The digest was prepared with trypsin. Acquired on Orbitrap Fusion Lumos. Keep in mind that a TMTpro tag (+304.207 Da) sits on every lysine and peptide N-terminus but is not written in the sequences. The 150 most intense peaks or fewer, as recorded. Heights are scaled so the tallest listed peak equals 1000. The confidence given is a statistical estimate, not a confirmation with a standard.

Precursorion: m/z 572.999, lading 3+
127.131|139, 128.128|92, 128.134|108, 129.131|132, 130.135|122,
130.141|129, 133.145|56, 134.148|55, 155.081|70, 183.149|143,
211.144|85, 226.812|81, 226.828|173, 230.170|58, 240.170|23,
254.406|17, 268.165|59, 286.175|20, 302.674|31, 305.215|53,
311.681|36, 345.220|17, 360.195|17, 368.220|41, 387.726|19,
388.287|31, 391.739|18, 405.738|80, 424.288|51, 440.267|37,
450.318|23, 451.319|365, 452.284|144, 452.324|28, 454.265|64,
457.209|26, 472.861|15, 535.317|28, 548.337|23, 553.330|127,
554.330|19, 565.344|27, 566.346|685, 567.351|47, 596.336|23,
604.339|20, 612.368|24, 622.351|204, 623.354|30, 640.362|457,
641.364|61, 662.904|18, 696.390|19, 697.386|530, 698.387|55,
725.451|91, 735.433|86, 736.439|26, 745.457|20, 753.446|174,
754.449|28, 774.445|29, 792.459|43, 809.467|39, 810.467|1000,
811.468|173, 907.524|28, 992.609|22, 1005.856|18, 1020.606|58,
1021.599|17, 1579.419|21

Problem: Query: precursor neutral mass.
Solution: First m/z − 1.00728, then × 3: 1715.975 Da.

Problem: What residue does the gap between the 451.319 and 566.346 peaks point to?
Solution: The gap comes to 115.027. The residue that fits is aspartate (D), residue mass 115.027.

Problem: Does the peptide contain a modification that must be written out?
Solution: Modifications to report: none.

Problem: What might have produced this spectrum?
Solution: FTSLGPLMDK, probability 99%

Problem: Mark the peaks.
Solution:
mz,ion
127.131,tag reporter
128.128,tag reporter
128.134,tag reporter
129.131,tag reporter
130.135,tag reporter
130.141,tag reporter
133.145,tag reporter
134.148,tag reporter
155.081,int(GP)
183.149,int(PL-CO)
211.144,int(PL)
268.165,int(LGP)
305.215,whole tag
405.738,y4²⁺
424.288,a1
451.319,y1
452.284,b1
452.324,y1 isotope
454.265,y5²⁺
457.209,int(PLMD)
535.317,b2-H2O
548.337,y2-H2O
553.330,b2
554.330,b2 isotope
566.346,y2
567.351,y2 isotope
612.368,a3
622.351,b3-H2O
623.354,b3-H2O isotope
640.362,b3
641.364,b3 isotope
697.386,y3
698.387,y3 isotope
725.451,a4
735.433,b4-H2O
736.439,b4-H2O isotope
753.446,b4
754.449,b4 isotope
792.459,b5-H2O
810.467,b5
811.468,b5 isotope
907.524,b6
992.609,a7
1020.606,b7

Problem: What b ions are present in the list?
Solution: b1, b2, b3, b4, b5, b6 and b7.